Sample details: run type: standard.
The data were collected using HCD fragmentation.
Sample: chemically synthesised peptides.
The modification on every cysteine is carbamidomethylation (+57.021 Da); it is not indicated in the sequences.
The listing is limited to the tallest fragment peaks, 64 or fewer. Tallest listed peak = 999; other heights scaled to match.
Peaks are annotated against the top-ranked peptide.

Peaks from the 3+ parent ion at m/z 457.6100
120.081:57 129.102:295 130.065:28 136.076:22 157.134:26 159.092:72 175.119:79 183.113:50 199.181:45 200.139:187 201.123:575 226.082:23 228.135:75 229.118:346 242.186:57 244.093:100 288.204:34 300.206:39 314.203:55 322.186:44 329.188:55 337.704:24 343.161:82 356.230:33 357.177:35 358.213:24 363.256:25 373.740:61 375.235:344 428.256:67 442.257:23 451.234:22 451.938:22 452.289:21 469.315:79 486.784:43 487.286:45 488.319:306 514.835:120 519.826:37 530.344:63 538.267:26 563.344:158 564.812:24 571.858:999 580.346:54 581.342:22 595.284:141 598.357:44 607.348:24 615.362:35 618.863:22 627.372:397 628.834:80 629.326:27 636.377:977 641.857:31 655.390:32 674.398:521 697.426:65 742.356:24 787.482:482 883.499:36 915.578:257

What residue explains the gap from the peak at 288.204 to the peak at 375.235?
Delta = 87.031; match: serine (S) (residue mass 87.032).

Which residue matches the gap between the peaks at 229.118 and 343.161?
The interval measures 114.043 and matches asparagine (N), residue mass 114.043.

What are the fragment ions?
159.092 is imm(W); 175.119 is y1+; 200.139 is int. NI-CO; 201.123 is a2+; 226.082 is int. EN-H2O; 228.135 is int. NI; 229.118 is b2+; 242.186 is int. IK; 244.093 is int. EN; 288.204 is y2+; 329.188 is y5-NH3++; 337.704 is y5++; 343.161 is b3+; 356.230 is int. NIK; 357.177 is int. ENI; 375.235 is y3+; 442.257 is b7++; 451.938 is prec-NH3+++; 469.315 is int. NIKI; 488.319 is y4+; 514.835 is y8++; 563.344 is y9-NH3++; 571.858 is y9++; 627.372 is y10-H2O++; 636.377 is y10++; 674.398 is y5+; 697.426 is b6+; 787.482 is y6+; 883.499 is b7+; 915.578 is y7+

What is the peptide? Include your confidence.
VENIKIWLSLR (near certain)

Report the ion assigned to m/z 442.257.
That's b7++ at m/z 442.257, in other words the first 7 residues (VENIKIW), charge 2+.

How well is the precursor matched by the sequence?
The calculated m/z equals 457.6100; accordingly, the error equals 0.0 ppm.

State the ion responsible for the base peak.
Identity of m/z 571.858: y9++ - the last 9 residues (NIKIWLSLR), charge 2+.